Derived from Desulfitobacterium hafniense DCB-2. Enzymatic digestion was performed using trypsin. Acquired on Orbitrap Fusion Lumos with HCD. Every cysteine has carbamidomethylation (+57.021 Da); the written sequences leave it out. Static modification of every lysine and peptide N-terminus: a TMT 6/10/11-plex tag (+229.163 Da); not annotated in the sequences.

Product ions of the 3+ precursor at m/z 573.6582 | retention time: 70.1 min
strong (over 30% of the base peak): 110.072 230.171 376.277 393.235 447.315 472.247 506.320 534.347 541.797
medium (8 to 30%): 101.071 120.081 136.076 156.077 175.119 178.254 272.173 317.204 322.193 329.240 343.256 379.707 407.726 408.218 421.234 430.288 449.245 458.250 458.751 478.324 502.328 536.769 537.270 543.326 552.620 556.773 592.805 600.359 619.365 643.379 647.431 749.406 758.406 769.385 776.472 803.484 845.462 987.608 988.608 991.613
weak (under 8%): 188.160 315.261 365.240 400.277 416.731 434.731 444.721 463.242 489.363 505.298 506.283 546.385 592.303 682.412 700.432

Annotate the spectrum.
y1 at 376.277; y2 at 447.315; y3 at 534.347; y4 at 647.431; y5 at 776.472; b1 at 393.235; b2 at 506.320; b3 at 643.379; b3^2+ at 322.193; b4 at 758.406; b4^2+ at 379.707; b5^2+ at 408.218; b6^2+ at 472.247; b7^2+ at 536.769; y2-17 at 430.288; b6-18^2+ at 463.242; a1 at 365.240; a2 at 478.324; imm. Q at 101.071; imm. H at 110.072; imm. Y at 136.076; whole tag at 230.171

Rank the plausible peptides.
YIHN[+0.9840]GQEISAK
Estimated probability: 0.99

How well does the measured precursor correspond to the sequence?
The theoretical m/z is 573.6541, which gives an error of +7.1 ppm.

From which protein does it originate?
FAD dependent oxidoreductase (Dhaf_4237, B8FUH4), residues 138 to 148.